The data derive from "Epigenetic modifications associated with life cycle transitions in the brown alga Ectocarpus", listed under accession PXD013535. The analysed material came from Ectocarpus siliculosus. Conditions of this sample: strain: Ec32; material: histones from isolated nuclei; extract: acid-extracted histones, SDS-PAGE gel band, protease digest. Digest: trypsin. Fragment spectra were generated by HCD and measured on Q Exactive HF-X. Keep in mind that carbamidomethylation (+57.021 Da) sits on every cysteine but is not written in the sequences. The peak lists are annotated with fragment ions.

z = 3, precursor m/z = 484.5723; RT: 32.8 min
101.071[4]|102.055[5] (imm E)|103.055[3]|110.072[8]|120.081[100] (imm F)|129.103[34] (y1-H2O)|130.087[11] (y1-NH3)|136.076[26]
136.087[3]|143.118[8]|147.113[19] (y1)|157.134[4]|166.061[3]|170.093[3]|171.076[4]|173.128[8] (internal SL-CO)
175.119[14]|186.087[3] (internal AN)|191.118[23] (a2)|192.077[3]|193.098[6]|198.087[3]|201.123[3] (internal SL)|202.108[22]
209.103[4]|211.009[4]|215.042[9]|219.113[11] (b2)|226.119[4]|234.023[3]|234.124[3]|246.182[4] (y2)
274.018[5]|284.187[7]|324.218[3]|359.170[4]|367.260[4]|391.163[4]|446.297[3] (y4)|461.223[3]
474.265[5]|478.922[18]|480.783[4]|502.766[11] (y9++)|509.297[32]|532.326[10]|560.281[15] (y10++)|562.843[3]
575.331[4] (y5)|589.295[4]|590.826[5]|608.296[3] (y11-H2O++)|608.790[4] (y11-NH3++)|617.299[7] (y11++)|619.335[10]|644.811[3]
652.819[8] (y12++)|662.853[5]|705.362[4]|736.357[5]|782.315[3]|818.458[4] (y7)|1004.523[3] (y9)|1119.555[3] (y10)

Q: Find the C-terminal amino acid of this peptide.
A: Lysine, K.

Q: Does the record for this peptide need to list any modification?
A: Yes, the peptide carries deamidation on N4.

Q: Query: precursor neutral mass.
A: From (m/z − 1.00728) × 3 we get 1450.695 Da.

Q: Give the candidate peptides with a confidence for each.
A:
  FANN(+0.98)GEDKESLVK (99%)

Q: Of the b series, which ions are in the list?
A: b2.

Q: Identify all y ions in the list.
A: y1, y2, y4, y5, y7, y9, y10, y11 and y12.

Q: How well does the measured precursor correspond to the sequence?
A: Computed m/z 484.5719, giving +0.7 ppm error.

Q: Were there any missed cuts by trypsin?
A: 1 left uncut: after K8.